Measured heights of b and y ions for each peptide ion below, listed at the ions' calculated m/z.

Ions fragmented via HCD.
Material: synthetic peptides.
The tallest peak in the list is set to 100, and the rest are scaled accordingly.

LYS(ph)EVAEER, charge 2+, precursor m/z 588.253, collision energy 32
175.119 17 y1
277.155 34 b2
302.158 3 y5 2+
304.162 39 y2
433.204 26 y3
444.153 7 b3
504.241 100 y4
531.711 4 y8 2+
573.196 2 b4
603.310 68 y5
732.352 35 y6
899.351 46 y7
1062.414 3 y8

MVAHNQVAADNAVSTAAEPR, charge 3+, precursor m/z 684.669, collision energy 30
175.119 1 y1
231.116 2 b2
272.172 25 y2
390.695 5 b7 2+
401.214 4 y3
426.213 5 b8 2+
439.212 2 b4
461.732 5 b9 2+
472.251 18 y4
519.245 8 b10 2+
543.289 21 y5
576.267 18 b11 2+
611.785 58 b12 2+
644.336 21 y6
661.320 5 b13 2+
681.314 9 b6
731.368 100 y7
780.382 18 b7
830.437 35 y8
851.419 17 b8
901.474 8 y9
922.456 9 b9
1015.517 2 y10
1037.483 11 b10
1130.544 2 y11
1151.526 5 b11
1201.581 1 y12
1222.563 14 b12

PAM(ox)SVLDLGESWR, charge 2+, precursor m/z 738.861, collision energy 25
169.097 17 b2
175.119 5 y1
316.133 39 b3
361.198 5 y2
403.165 16 b4
448.230 12 y3
502.233 27 b5
577.273 6 y4
615.317 14 b6
634.294 37 y5
654.816 15 y11 2+
690.335 6 y12 2+
730.344 22 b7
747.378 29 y6
843.428 9 b8
862.405 50 y7
900.450 2 b9
975.489 100 y8
1029.492 6 b10
1074.558 20 y9
1161.590 41 y10
1308.625 17 y11
1379.662 10 y12

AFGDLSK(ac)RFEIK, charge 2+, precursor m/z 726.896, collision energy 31
147.113 56 y1
219.113 44 b2
260.197 66 y2
276.134 12 b3
389.239 5 y3
391.161 26 b4
475.277 6 y7 2+
504.245 5 b5
531.819 54 y8 2+
532.780 5 b9 2+
536.308 6 y4
589.332 14 y9 2+
591.277 2 b6
597.301 20 b10 2+
617.843 64 y10 2+
653.843 4 b11 2+
691.377 60 y11 2+
692.409 14 y5
761.383 2 b7
862.515 16 y6
917.484 11 b8
949.547 56 y7
1062.631 31 y8
1064.552 8 b9
1177.658 15 y9
1193.595 100 b10
1234.679 71 y10
1306.679 31 b11
1381.747 2 y11

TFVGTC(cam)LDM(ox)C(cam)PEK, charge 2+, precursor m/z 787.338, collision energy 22
147.113 2 y1
249.123 51 b2
348.192 21 b3
373.208 13 y3
405.213 6 b4
506.261 6 b5
533.239 7 y4
613.746 10 y10 2+
663.280 100 y11 2+
680.274 7 y5
736.815 8 y12 2+
779.376 3 b7
795.301 16 y6
894.403 3 b8
908.385 16 y7
1068.416 29 y8
1169.464 13 y9
1201.469 3 b10
1226.485 54 y10
1325.553 18 y11